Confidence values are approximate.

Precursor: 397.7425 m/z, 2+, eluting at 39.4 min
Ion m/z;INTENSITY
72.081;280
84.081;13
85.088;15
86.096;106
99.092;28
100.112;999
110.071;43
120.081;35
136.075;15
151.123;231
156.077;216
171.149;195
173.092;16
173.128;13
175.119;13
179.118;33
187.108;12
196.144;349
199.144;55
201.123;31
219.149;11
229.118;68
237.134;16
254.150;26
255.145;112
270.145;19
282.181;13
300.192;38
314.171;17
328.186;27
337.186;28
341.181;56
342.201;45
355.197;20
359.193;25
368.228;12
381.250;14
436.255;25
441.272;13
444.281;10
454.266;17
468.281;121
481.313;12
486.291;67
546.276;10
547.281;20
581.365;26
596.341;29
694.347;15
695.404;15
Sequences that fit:
1. VVDLIVH	99%
Mods: none
Formula: C37H63N9O10
Share of listed intensity explained: 33%
Order not fixed by the main ion series: none
Assignments:
72.081: imm. V
86.096: imm. L/I
110.071: imm. H
156.077: y1
171.149: a2
199.144: b2
237.134: y2-H2O
255.145: y2
314.171: b3
328.186: internal VDL
342.201: internal DLI
368.228: y3
441.272: internal VDLI
481.313: y4
596.341: y5
695.404: y6

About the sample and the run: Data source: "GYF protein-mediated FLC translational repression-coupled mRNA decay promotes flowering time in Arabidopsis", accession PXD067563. The analysed material came from Arabidopsis thaliana. The sample: material: seedlings; time: 1 week old; genotype: wild type; treatment: GFP-Trap pull-down; extract: GFP-Trap immunoprecipitate, on-bead digest. Digestion protease: trypsin. Data were collected with HCD fragmentation on Orbitrap Eclipse.